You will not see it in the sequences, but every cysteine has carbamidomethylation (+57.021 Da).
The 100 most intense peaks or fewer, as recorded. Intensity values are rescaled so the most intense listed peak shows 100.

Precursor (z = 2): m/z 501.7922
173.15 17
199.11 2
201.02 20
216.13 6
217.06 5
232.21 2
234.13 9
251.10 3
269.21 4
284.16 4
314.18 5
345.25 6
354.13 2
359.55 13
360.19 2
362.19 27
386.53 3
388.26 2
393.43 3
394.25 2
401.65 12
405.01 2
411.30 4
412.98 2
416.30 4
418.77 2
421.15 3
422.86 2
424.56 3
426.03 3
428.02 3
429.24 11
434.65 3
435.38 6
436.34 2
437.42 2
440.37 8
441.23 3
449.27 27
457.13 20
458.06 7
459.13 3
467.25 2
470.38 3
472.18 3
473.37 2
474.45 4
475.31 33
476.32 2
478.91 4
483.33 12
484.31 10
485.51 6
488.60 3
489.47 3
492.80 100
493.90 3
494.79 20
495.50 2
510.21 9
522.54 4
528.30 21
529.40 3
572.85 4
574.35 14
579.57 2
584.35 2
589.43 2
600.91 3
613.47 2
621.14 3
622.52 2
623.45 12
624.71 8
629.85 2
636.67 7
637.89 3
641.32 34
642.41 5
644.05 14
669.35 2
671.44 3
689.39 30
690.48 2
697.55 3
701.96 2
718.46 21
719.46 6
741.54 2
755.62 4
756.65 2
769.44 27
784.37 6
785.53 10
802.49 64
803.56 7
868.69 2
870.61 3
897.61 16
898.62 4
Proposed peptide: SILDVIKQS (prob. 0.99)
Mods: none
Elemental formula: C44H79N11O15
Theoretical neutral mass: 1001.5757 Da
Error: -5.8 ppm
Backbone bonds with an ion: 7 of 8
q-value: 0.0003
Taxon: Bacillus subtilis
Peptide ends: one end was not made by the enzyme
Residues the ladder does not order: S1-I2
Peaks accounted for: 492.80 precursor-H2O(2+); 802.49 y7; 641.32 b6; 475.31 y4; 689.39 y6; 449.27 b8(2+) or y8-H2O(2+); 362.19 y3; 769.44 b7; 528.30 b5; 201.02 b2; 173.15 a2; 897.61 b8; 574.35 y5; 623.45 b6-H2O; 401.65 y7(2+); 429.24 b4; 785.53 y7-NH3; 234.13 y2; 510.21 b5-H2O; 803.56 y7 M+1; 216.13 y2-H2O; 314.18 b3; 642.41 b6 M+1; 411.30 b4-H2O; 529.40 b5 M+1; 690.48 y6 M+1; 476.32 y4 M+1

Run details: The sample was taken from Bacillus subtilis subsp. subtilis str. 168. Sample conditions: strain: 168 trp+; material: cells (intracellular proteins); extract: Arg-C digest; method: LTQ Orbitrap Elite, CID. MS/MS fragmentation: CID. Fragment masses are of low resolution, good to about 0.5 m/z.